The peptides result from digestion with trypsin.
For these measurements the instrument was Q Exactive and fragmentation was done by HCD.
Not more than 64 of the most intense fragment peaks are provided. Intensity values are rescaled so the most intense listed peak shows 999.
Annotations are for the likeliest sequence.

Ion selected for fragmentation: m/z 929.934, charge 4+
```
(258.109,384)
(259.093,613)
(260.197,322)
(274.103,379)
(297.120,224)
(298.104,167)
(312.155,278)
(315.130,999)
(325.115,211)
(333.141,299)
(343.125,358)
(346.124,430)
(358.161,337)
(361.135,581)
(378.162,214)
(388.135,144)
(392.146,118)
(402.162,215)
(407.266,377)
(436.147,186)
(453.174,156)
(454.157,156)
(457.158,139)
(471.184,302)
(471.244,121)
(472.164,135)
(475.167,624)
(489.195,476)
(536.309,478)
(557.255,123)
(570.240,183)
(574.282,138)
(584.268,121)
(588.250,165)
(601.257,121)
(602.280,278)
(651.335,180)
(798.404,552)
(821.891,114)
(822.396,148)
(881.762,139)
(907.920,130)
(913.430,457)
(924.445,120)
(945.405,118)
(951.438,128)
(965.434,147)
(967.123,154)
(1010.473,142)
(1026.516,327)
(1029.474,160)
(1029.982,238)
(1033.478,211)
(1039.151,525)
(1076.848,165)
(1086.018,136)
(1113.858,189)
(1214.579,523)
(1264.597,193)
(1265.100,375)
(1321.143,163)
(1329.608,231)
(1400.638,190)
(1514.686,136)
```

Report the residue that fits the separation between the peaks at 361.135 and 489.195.
Gap of 128.060 observed, consistent with residue mass 128.059 for glutamine (Q).

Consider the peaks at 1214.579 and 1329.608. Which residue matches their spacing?
Delta = 115.029; match: aspartate (D) (residue mass 115.027).

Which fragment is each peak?
m/z 260.197: y2
m/z 407.266: y3
m/z 536.309: y4
m/z 651.335: y5
m/z 798.404: y6
m/z 913.430: y7
m/z 1026.516: y8
m/z 1214.579: y10
m/z 1329.608: y11
m/z 1400.638: y12
m/z 1514.686: y13
m/z 821.891: y14++
m/z 907.920: y16++
m/z 965.434: y17++
m/z 1029.474: y18++
m/z 1086.018: y19++
m/z 1264.597: y22++
m/z 1321.143: y23++
m/z 967.123: y25+++
m/z 1039.151: y27+++
m/z 1076.848: y28+++
m/z 361.135: b4
m/z 489.195: b5
m/z 602.280: b6
m/z 343.125: b4-H2O
m/z 471.184: b5-H2O
m/z 472.164: b5-NH3
m/z 584.268: b6-H2O
m/z 333.141: a4
m/z 574.282: a6
m/z 258.109: internal EQ
m/z 259.093: internal EE
m/z 274.103: internal SGE
m/z 297.120: internal GEQ-H2O
m/z 315.130: internal GEQ
m/z 346.124: internal SEE
m/z 358.161: internal EID
m/z 388.135: internal EEE
m/z 392.146: internal FDE
m/z 402.162: internal SGEQ
m/z 471.244: internal IDEL
m/z 475.167: internal SEEE
m/z 822.396: y14++ 13C
m/z 1029.982: y18++ 13C
m/z 1265.100: y22++ 13C

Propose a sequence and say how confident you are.
* SSGEQISEEEIDELLKDGDKNADGMLDFDEFLK (0.99)

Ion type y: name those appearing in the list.
y2, y3, y4, y5, y6, y7, y8, y10, y11, y12, y13, y14, y16, y17, y18, y19, y22, y23, y25, y27 and y28.

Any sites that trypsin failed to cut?
The missed-cleavage count is 2, with no cut after K16 and K20.

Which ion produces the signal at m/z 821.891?
m/z 821.891 is assigned as y14++, that is, the last 14 residues (KNADGMLDFDEFLK), charge 2+.

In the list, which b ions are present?
b4, b5 and b6.